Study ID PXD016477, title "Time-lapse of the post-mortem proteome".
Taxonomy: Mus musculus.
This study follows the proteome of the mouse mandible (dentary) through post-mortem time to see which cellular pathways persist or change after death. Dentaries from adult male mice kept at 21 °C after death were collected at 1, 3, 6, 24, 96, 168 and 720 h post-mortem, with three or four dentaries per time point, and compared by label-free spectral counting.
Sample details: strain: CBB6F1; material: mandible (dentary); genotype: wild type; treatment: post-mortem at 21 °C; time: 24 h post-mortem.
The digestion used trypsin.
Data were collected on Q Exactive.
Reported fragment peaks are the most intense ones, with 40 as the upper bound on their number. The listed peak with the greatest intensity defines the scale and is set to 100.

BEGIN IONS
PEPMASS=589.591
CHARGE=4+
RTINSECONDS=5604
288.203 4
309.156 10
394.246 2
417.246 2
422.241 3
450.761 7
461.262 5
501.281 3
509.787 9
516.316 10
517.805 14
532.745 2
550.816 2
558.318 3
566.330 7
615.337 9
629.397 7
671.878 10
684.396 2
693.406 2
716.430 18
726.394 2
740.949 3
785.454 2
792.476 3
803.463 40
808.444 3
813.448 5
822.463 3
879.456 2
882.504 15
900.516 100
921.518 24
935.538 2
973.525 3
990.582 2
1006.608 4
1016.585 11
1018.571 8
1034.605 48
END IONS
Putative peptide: ISKNHLVEIPPNLPSSLVELR - 99%
Modified residues: none | Molecular formula: C106H179N29O31 | Intensity explained: 84% | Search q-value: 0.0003 | Cleavage: one end was not made by the enzyme
Ion assignments:
- y8, 900.516
- b9, 1034.605
- y7, 803.463
- b8, 921.518
- y6, 716.430
- y8-H2O, 882.504
- b9++, 517.805
- b9-H2O, 1016.585
- b12++, 671.878
- PPN internal, 309.156
- y4, 516.316
- y5, 629.397
- y8++, 450.761
- b10++, 566.330
- b8++, 461.262
- y2, 288.203
- a9, 1006.608
- b7, 792.476
- IPPN internal, 422.241
- y3, 417.246
- y7-H2O, 785.454
- b6, 693.406